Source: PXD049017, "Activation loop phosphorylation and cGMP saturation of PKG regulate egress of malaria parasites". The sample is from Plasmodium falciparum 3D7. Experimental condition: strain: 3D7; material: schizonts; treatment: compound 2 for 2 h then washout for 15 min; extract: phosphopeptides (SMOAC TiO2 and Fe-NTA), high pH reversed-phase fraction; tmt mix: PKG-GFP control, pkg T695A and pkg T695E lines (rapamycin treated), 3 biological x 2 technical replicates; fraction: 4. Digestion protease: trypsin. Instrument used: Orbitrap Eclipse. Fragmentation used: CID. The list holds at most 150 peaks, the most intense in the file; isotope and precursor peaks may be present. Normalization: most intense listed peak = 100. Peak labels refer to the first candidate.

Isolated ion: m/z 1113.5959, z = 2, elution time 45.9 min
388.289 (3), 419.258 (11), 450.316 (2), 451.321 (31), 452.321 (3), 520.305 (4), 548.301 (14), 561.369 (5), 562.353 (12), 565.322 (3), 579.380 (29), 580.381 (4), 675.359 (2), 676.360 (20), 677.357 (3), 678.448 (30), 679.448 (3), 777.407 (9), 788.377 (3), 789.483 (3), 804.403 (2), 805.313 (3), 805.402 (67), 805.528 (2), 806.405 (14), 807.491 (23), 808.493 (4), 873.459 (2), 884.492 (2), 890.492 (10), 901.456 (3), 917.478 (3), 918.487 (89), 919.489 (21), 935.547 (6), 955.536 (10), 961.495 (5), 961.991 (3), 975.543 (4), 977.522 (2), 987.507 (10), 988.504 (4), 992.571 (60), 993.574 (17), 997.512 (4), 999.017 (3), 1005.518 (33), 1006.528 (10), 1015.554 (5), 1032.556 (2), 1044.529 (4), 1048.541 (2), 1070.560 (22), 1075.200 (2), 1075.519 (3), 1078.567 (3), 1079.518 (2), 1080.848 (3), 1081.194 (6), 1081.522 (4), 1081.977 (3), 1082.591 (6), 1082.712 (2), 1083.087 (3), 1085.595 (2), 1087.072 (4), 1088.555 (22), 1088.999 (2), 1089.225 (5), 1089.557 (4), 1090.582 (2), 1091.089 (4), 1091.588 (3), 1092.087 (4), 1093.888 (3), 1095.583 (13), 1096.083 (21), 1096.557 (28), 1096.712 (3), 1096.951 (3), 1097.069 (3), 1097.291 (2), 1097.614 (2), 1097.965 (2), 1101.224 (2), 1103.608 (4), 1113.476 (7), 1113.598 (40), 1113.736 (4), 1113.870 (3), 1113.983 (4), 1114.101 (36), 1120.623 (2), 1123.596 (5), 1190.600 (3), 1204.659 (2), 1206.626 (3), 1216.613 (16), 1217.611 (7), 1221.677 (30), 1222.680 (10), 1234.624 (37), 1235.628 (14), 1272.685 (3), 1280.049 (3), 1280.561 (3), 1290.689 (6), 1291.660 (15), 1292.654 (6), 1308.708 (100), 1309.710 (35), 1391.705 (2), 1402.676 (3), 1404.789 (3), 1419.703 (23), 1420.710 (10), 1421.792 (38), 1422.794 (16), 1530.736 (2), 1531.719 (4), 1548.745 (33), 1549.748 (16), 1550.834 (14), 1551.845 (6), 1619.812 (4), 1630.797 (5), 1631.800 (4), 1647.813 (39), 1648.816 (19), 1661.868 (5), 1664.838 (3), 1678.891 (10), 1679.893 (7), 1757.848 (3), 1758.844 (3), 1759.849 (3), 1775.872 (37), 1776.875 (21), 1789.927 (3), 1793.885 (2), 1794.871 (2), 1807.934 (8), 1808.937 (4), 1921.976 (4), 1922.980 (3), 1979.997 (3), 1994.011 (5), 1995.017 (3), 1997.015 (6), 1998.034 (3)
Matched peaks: 451.321: y1 +K[TMTpro], 579.380: y2 +Q, 678.448: y3 +V, 807.491: y4 +E, 935.547: y5 +Q, 992.571: y6 +G, 1120.623: y7 +Q, 1221.677: y8 +T, 1308.708: y9 +S, 1421.792: y10 +I, 1550.834: y11 +E, 1678.891: y12 +Q, 1807.934: y13 +E, 419.258: b1 +[TMTpro]-N, 548.301: b2 +E, 676.360: b3 +Q, 805.402: b4 +E, 918.487: b5 +I, 1005.518: b6 +S, 1234.624: b8 +TQ, 1419.703: b10 +GQ, 1548.745: b11 +E, 1647.813: b12 +V, 1775.872: b13 +Q, 561.369: y2-H2O, 562.353: y2-NH3, 789.483: y4-H2O, 975.543: y6-NH3, 1103.608: y7-NH3, 1204.659: y8-NH3, 1290.689: y9-H2O, 1661.868: y12-NH3, 1789.927: y13-H2O, 788.377: b4-NH3, 901.456: b5-NH3, 987.507: b6-H2O, 1088.555: b7-H2O, 1216.613: b8-H2O, 1402.676: b10-NH3, 1530.736: b11-H2O, 1531.719: b11-NH3, 1630.797: b12-NH3, 520.305: a2, 777.407: a4, 890.492: a5, 977.522: a6, 1206.626: a8, 1391.705: a10, 1619.812: a12, 1113.598: precursor++, 452.321: y1 isotope, 580.381: y2 isotope, 677.357: b3 isotope, 679.448: y3 isotope, 806.405: b4 isotope, 808.493: y4 isotope, 919.489: b5 isotope, 988.504: b6-H2O isotope, 993.574: y6 isotope, 1006.528: b6 isotope, 1089.557: b7-H2O isotope, 1217.611: b8-H2O isotope, 1222.680: y8 isotope, 1235.628: b8 isotope, 1309.710: y9 isotope, 1420.710: b10 isotope, 1422.794: y10 isotope, 1549.748: b11 isotope, 1551.845: y11 isotope, 1631.800: b12-NH3 isotope, 1648.816: b12 isotope, 1679.893: y12 isotope, 1776.875: b13 isotope, 1808.937: y13 isotope
Likeliest peptide: [TMTpro]-NEQEISTQGQEVQK[TMTpro] (prob. 0.99)
PTMs: a TMTpro tag on the N-terminus and a TMTpro tag on K14
Calculated mass: 2225.1785 Da
Precursor error: -0.6 ppm
Cleavages seen: 13 of 13
From protein: Merozoite surface protein 7 (PF3D7_1335100, Q8IDX8)
Residues: 185-198
Taxon: Plasmodium falciparum
Neutral mass: 2225.177 Da